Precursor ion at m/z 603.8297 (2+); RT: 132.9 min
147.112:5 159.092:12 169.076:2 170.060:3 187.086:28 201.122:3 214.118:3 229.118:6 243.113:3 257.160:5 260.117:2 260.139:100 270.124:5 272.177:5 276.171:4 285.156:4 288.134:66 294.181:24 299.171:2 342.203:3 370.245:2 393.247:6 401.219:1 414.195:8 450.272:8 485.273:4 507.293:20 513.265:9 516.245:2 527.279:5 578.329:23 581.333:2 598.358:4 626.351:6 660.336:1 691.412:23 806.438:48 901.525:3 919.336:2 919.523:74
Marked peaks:
- 147.112: y1
- 294.181: y2
- 393.247: y3
- 450.272: y4
- 507.293: y5
- 578.329: y6
- 691.412: y7
- 806.438: y8
- 919.523: y9
- 288.134: b2
- 401.219: b3
- 516.245: b4
- 276.171: y2-H2O
- 270.124: b2-H2O
- 260.139: a2
- 201.122: int. LD-CO
- 214.118: int. GGV
- 229.118: int. LD
- 285.156: int. AGGV
- 299.171: int. LAGG
- 342.203: int. LDL
- 159.092: W immonium
Suggested sequence: TWLDLAGGVFK
Est. probability: 99%
Runners-up: none
Chemical formula: C58H87N13O15
Error: +0.3 ppm
Share of listed intensity explained: 83%
Bond coverage: 9 of 10
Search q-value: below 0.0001
Protein match: ADP-L-glycero-D-manno-heptose-6-epimerase (rfaD, Q6MHK5)
Protein's organism: Bdellovibrio bacteriovorus
Neutral mass: 1205.645 Da
Residues whose order the peaks leave open: T1-W2

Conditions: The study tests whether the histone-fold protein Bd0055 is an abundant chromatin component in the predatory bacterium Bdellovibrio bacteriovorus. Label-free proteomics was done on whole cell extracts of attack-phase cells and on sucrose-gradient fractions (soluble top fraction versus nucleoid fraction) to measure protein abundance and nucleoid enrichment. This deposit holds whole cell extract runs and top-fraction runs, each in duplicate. Sample conditions: organism: Bdellovibrio bacteriovorus; material: cells; extract: whole cell extract; method: Q Exactive, HCD, 120 min gradient. The proteins underwent trypsin digestion. Fragmentation | HCD.